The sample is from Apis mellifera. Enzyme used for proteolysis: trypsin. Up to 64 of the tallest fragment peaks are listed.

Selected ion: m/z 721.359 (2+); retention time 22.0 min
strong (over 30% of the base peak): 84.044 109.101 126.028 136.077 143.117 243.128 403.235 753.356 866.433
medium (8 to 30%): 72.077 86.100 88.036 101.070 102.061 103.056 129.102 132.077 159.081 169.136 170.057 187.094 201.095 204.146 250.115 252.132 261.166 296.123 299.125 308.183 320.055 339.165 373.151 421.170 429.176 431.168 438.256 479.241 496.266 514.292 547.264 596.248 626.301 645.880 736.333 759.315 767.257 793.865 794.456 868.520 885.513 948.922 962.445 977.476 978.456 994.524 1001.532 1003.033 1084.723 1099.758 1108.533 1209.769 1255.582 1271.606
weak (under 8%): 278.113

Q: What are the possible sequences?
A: GIYNQLQEYWK
Posterior probability: 0.99

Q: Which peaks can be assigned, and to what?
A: y3 496.27, y5 753.36, y6 866.43, y7 994.52, y8 1108.53, y9 1271.61, y1-H2O 129.10, y3-NH3 479.24, y5-NH3 736.33, y7-NH3 977.48, a2 143.12, internal-QEY 421.17, Imm-E-H2O 84.04, Imm-Q 101.07, Imm-Y 136.08

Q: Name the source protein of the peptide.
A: Mitochondrial 2-oxoglutarate/malate carrier protein-like (LOC412424, A0A7M7GM89), residues 73 to 83.

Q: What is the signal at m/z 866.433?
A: For m/z 866.433, the assignment is y6: the last 6 residues (LQEYWK), charge 1+.

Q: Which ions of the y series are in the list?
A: y3, y5, y6, y7, y8 and y9.

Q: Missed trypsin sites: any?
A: No site was missed.